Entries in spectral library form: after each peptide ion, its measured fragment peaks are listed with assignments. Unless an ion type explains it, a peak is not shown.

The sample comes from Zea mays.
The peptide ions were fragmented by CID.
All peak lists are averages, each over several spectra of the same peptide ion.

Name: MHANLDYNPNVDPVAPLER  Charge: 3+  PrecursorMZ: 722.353
269.102 = 5% <b2>
311.167 = 4% <internal PNV>
391.226 = 25% <y7^2>
448.739 = 7% <y8^2>
454.180 = 4% <b4>
480.199 = 5% <b8^2>
514.291 = 22% <y4>
528.726 = 5% <b9^2>
567.263 = 8% <b5>
577.232 = 9% <b10-NH3^2>
585.326 = 23% <y5>
585.746 = 15% <b10^2>
603.819 = 37% <y11^2>
626.768 = 5% <b11-NH3^2>
635.280 = 18% <b11^2>
682.289 = 15% <b6>
684.279 = 12% <b12-NH3^2>
684.396 = 11% <y6>
692.793 = 10% <b12^2>
716.669 = 25% <p-NH3^3>
781.446 = 100% <y7>
845.349 = 19% <b7>
896.472 = 62% <y8>
931.400 = 4% <a8>
942.367 = 6% <b8-NH3>
959.392 = 62% <b8>
995.539 = 14% <y9>
1109.582 = 4% <y10>
1170.485 = 7% <b10>
1206.632 = 4% <y11>
1384.581 = 5% <b12>
Assignment confidence: very high, 99%

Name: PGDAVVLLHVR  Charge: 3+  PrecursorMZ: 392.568
209.135 = 5% <internal HV-CO>
237.130 = 5% <internal HV>
244.088 = 10% <internal GDA>
251.145 = 7% <internal LH>
257.155 = 4% <y2-NH3>
270.103 = 29% <b3>
274.182 = 13% <y2>
313.145 = 11% <a4>
341.139 = 53% <b4>
343.154 = 10% <internal GDAV>
350.213 = 5% <internal LHV>
364.227 = 11% <internal LLH>
394.211 = 22% <y3-NH3>
411.239 = 61% <y3>
412.211 = 28% <a5>
440.206 = 45% <b5>
507.295 = 13% <y4-NH3>
511.280 = 12% <a6>
524.321 = 88% <y4>
539.274 = 21% <b6>
620.379 = 13% <y5-NH3>
624.360 = 5% <a7>
637.404 = 100% <y5>
652.356 = 4% <b7>
719.446 = 10% <y6-NH3>
736.471 = 87% <y6>
835.540 = 20% <y7>
906.574 = 7% <y8>
Assignment confidence: very high, 99%

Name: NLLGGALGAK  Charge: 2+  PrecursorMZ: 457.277
200.135 = 13% <a2>
218.146 = 2% <y2>
228.130 = 6% <b2>
275.166 = 13% <y3>
341.211 = 6% <b3>
388.249 = 13% <y4>
459.285 = 5% <y5>
516.306 = 13% <y6>
573.326 = 94% <y7>
668.398 = 3% <a8>
686.408 = 100% <y8>
696.395 = 8% <b8>
799.492 = 5% <y9>
Assignment confidence: very high, 99%

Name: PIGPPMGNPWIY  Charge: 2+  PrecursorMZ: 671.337
256.138 = 5% <internal PW-CO>
268.160 = 2% <b3>
284.133 = 12% <internal PW>
295.158 = 7% <y2>
397.216 = 2% <internal PWI>
462.264 = 3% <b5>
578.287 = 10% <y4>
593.302 = 16% <b6>
650.322 = 12% <b7>
736.368 = 5% <a8>
746.355 = 2% <b8-H2O>
747.339 = 11% <b8-NH3>
764.364 = 100% <b8>
861.416 = 9% <b9>
1019.498 = 6% <a10>
1030.466 = 8% <b10-NH3>
1047.492 = 31% <b10>
1160.577 = 6% <b11>
Assignment confidence: very high, 99%

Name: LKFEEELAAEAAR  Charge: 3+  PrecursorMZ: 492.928
242.181 = 7% <b2>
317.186 = 18% <y3>
406.150 = 6% <internal FEE>
446.228 = 46% <y4>
500.270 = 5% <b4-H2O>
517.264 = 100% <y5>
535.194 = 11% <internal FEEE>
588.301 = 71% <y6>
618.296 = 10% <y11^2>
629.329 = 4% <b5-H2O>
630.306 = 6% <b5-NH3>
647.334 = 15% <b5>
682.336 = 5% <y12^2>
748.371 = 8% <a6>
758.359 = 10% <b6-H2O>
776.369 = 65% <b6>
861.461 = 8% <a7>
889.453 = 24% <b7>
959.465 = 6% <y9>
960.492 = 8% <b8>
1031.522 = 5% <b9>
Assignment confidence: very high, 99%